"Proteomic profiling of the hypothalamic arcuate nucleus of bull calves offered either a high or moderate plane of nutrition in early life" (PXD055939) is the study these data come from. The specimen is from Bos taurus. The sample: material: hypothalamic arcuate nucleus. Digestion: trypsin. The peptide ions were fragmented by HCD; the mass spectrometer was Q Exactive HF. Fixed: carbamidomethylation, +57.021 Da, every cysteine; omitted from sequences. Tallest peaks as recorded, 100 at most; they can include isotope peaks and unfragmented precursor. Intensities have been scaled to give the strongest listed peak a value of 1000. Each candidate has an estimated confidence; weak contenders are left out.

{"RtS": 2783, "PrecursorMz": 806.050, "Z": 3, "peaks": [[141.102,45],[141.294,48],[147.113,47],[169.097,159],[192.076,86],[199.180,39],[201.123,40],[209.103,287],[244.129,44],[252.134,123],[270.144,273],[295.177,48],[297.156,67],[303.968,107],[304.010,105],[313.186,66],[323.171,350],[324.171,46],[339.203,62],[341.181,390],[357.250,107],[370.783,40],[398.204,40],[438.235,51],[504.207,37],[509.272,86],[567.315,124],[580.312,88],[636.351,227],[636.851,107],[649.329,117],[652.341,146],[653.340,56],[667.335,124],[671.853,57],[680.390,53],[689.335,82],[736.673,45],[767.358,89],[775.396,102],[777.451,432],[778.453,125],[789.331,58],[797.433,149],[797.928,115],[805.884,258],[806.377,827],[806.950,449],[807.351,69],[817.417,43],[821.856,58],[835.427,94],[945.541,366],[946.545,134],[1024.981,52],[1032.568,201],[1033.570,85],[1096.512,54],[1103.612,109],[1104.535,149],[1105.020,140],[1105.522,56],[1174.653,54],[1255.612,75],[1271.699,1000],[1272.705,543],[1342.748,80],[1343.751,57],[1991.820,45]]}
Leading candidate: AHPLQLDPSSDSSNSIDGPDHVK
Probability correct: 90%
Also possible: none
Modifications: none; Molecular formula: C101H158N30O39; Calculated monoisotopic mass: 2415.1302 Da; Share of listed intensity explained: 9%; Cleavages seen: 6 of 22; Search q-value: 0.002; Observed mass: 2415.128 Da; Residues the ladder does not order: A1-H2, P3-D7, P8-D11, S12-I16, G18-V22
Interpreted peaks: 147.113 y1+, 209.103 b2+, 652.341 y6+, 653.340 y6+ isotope, 767.358 y7+, 775.396 b7+, 1104.535 y21++, 1255.612 y12+